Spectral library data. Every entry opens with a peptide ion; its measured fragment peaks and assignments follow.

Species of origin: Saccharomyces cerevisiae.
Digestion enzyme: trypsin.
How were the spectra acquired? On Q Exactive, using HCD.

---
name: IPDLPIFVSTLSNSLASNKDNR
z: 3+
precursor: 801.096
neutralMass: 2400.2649
mz: [183.149, 187.089, 189.086, 190.071, 210.700, 211.143, 213.086, 235.092, 237.089, 261.091, 263.087, 279.028, 289.160, 294.181, 326.170, 392.129, 394.126, 411.259, 419.065, 437.078, 439.254, 457.277, 487.132, 536.304, 623.338, 625.348, 733.355, 736.426, 754.369, 803.409, 804.394, 876.936, 877.441, 980.507, 982.012, 1004.499, 1094.518, 1095.535, 1096.551, 1119.533, 1205.585, 1206.587, 1208.622, 1209.623, 1337.677, 1338.672, 1506.758]
I: [25, 25, 6, 6, 6, 24, 64, 39, 10, 9, 38, 8, 38, 6, 100, 24, 8, 25, 28, 13, 28, 7, 8, 10, 20, 7, 30, 7, 9, 9, 35, 11, 27, 9, 47, 7, 12, 28, 38, 9, 10, 12, 23, 29, 8, 40, 12]
label: ["a2", null, null, null, null, "b2", null, null, null, null, null, null, "y2", null, "b3", null, null, "a4", null, null, "b4", "internal-PIFV", null, "b5", null, null, "y6", null, null, "y15²⁺", "y7", "y16²⁺", null, null, "y18²⁺", "y9", null, null, null, null, "y11", "y11 M+1", null, null, null, null, "y14"]
ID confidence: 0.99

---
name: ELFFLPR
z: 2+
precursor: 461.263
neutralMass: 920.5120
mz: [72.081, 74.060, 86.097, 91.054, 102.054, 119.085, 120.081, 129.065, 129.102, 130.065, 130.086, 132.080, 136.075, 141.065, 147.113, 149.045, 151.050, 167.055, 170.059, 175.118, 188.923, 197.128, 199.180, 211.180, 215.138, 225.040, 225.123, 233.091, 233.164, 243.132, 246.180, 255.144, 267.147, 272.170, 278.568, 341.016, 344.122, 359.026, 363.077, 372.189, 385.255, 401.229, 412.077, 429.088, 446.257, 529.342, 532.322, 679.391]
I: [2, 3, 36, 8, 3, 4, 100, 2, 3, 14, 2, 2, 9, 2, 4, 2, 2, 3, 2, 10, 2, 13, 4, 3, 47, 2, 3, 9, 4, 11, 4, 10, 8, 30, 3, 4, 2, 29, 2, 3, 29, 2, 3, 16, 4, 3, 39, 36]
label: [null, null, "L/I immonium", null, "a1", null, "F immonium", null, null, null, null, null, null, null, null, null, null, null, null, "y1", null, null, null, null, "a2", null, "b2-H2O", null, null, "b2", null, "y2-NH3", null, "y2", null, null, null, null, null, "b3-H2O", "y3", null, null, null, null, null, "y4", "y5"]
ID confidence: 0.99